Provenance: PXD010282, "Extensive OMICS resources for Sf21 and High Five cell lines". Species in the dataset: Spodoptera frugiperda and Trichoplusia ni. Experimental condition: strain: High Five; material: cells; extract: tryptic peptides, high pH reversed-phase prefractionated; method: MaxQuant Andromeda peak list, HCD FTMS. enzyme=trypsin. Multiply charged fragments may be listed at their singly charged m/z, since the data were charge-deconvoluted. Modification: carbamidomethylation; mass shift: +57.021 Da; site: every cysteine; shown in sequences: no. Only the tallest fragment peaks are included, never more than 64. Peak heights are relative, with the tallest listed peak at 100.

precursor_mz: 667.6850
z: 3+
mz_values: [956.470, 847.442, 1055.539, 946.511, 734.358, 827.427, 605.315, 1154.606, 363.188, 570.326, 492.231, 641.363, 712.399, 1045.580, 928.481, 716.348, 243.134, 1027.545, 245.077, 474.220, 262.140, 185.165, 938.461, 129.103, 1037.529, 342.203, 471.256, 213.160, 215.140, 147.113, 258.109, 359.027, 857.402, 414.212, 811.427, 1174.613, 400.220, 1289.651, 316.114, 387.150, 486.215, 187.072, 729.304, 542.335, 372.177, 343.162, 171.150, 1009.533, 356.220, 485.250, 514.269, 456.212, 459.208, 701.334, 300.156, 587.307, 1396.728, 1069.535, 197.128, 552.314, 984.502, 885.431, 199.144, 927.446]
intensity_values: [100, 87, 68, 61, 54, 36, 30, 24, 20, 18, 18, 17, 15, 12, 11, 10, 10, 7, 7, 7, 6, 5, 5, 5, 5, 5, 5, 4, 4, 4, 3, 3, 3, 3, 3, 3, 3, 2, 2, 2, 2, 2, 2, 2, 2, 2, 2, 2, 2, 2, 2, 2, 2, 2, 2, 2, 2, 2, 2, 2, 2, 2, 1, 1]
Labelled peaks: 147.113 [y(1)], 262.140 [y(2)], 363.188 [y(3)], 492.231 [y(4)], 605.315 [y(5)], 734.358 [y(6)], 847.442 [y(7)], 946.511 [y(8)], 1045.580 [y(9)], 1174.613 [y(10)], 1289.651 [y(11)], 400.220 [b(4)], 471.256 [b(5)], 570.326 [b(6)], 641.363 [b(7)], 712.399 [b(8)], 827.427 [b(9)], 956.470 [b(10)], 1055.539 [b(11)], 1154.606 [b(12)], 1396.728 [b(14)], 129.103 [y(1)-H2O], 474.220 [y(4)-H2O], 587.307 [y(5)-H2O], 716.348 [y(6)-H2O], 552.314 [b(6)-H2O], 938.461 [b(10)-H2O], 1037.529 [b(11)-H2O], 811.427 [b(16)-NH3++], 928.481 [a(10)], 1027.545 [a(11)], 171.150 [int VV-CO], 185.165 [int VL-CO], 187.072 [int DA], 199.144 [int VV], 213.160 [int VL], 215.140 [int LE-CO], 243.134 [int LE], 245.077 [int DE], 258.109 [int AAD], 316.114 [int ADE], 342.203 [int VLE], 343.162 [int VGDA], 356.220 [int LEI], 372.177 [int EIE], 387.150 [int AADE], 459.208 [int IETD]
Sequences that fit:
#1 KVGDAVAADEVVLEIETDK [99%]
Mods: none; Mass error: +0.9 ppm; Explained intensity: 95%; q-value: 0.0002; From protein: Dihydrolipoyllysine-residue succinyltransferase component of 2-oxoglutarate dehydrogenase complex, mitochondrial (LOC113492358, A0A7E5VBH2); Position in protein: 89-107; Protein's organism: Trichoplusia ni